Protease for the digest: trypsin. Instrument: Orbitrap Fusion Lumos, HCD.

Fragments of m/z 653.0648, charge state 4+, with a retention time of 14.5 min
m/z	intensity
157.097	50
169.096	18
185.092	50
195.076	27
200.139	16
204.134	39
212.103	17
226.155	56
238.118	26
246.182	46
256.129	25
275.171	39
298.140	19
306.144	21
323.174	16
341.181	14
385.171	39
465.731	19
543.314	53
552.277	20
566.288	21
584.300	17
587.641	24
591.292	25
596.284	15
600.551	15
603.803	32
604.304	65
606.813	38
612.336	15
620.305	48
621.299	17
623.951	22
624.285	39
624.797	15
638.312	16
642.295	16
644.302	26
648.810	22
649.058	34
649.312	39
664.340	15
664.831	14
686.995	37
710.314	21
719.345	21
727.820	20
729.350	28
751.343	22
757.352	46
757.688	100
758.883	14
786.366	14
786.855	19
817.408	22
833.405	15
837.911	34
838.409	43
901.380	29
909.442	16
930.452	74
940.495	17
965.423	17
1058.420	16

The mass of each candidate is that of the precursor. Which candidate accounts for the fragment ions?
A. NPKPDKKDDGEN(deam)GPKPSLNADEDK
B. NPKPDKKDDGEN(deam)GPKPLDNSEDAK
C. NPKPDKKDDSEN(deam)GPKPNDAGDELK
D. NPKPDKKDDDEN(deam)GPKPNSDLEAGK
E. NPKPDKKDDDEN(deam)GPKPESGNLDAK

D, i.e. NPKPDKKDDDEN(deam)GPKPNSDLEAGK. Matching b and y ions: 6 for A, 6 for B, 6 for C, 15 for D and 12 for E.

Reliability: good
Fragment matches: 757.69: y21^3+i, 930.45: y9, 757.35: y21^3, 204.13: y2, 275.17: y3, 649.31: prec-17^4+2i, 606.81: y12^2, 649.06: prec-17^4+i, 901.38: y17^2, 195.08: b2-17, 648.81: prec-17^4, 719.35: y7, 727.82: b13^2, 552.28: b5, 465.73: y9^2, 212.10: b2, 584.30: PDKKD internal, 965.42: y18^2, 323.17: b3-17, 833.41: y8, 664.34: y13^2, 786.37: y15^2, 341.18: KPD internal